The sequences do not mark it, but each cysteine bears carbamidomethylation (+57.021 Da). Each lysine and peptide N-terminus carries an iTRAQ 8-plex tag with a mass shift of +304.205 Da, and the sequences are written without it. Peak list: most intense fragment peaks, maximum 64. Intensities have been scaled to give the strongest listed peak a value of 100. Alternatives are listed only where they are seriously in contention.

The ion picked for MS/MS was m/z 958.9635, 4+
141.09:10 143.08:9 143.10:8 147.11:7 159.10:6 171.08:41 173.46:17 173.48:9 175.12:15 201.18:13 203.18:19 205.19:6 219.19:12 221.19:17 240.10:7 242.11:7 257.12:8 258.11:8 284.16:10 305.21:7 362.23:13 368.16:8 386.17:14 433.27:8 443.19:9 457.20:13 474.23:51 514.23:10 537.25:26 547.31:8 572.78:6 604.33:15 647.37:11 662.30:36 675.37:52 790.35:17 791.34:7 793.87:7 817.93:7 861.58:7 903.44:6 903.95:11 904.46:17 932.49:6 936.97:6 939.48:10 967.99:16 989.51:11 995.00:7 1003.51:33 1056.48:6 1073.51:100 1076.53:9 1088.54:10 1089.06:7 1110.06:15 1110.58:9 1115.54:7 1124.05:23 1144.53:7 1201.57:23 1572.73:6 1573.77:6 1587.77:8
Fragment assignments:
m/z 175.12: y(1)
m/z 474.23: y(4)
m/z 662.30: y(6)
m/z 790.35: y(7)
m/z 903.44: y(8)
m/z 1073.51: y(10)
m/z 537.25: y(10)^2
m/z 1144.53: y(11)
m/z 572.78: y(11)^2
m/z 1201.57: y(12)
m/z 793.87: y(16)^2
m/z 362.23: b(1)
m/z 433.27: b(2)
m/z 547.31: b(3)
m/z 604.33: b(4)
m/z 675.37: b(5)
m/z 817.93: b(12)^2
m/z 903.95: b(14)^2
m/z 939.48: b(15)^2
m/z 967.99: b(16)^2
m/z 1003.51: b(17)^2
m/z 1088.54: b(19)^2
m/z 1124.05: b(20)^2
m/z 457.20: y(4)-17
m/z 1056.48: b(9)-18
m/z 995.00: b(17)-17^2
m/z 1115.54: b(20)-17^2
m/z 647.37: a(5)
m/z 143.08: P[Oxidation]G-28 internal
m/z 171.08: P[Oxidation]G internal
m/z 240.10: P[Oxidation]GS-18 internal
m/z 242.11: GAP[Oxidation] internal
m/z 257.12: QGA internal
m/z 258.11: P[Oxidation]GS internal
m/z 284.16: P[Oxidation]GL internal
m/z 386.17: P[Oxidation]GSQ internal
m/z 443.19: P[Oxidation]GSQG internal
m/z 514.23: P[Oxidation]GSQGA internal
m/z 904.46: b(14)^2 M+1
Match: GANGAP[Oxidation]GNDGAKGDAGAP[Oxidation]GAP[Oxidation]GSQGAP[Oxidation]GLQGMP[Oxidation]GER - long shot, 35%
Precursor neutral mass: 3831.825 Da

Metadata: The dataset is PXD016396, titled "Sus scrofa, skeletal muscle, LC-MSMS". The sample was taken from Sus scrofa domesticus. Recorded for this sample: run type: fraction series; strain: Duroc x Landrace x Large White crossbred; material: longissimus dorsi skeletal muscle; multiplexed diets: control (1.31% lysine), lysine deficiency (0.83% lysine), lysine rescue, pooled reference; fraction: 8. Digestion protease: trypsin. Run on Orbitrap Fusion, fragmented with HCD.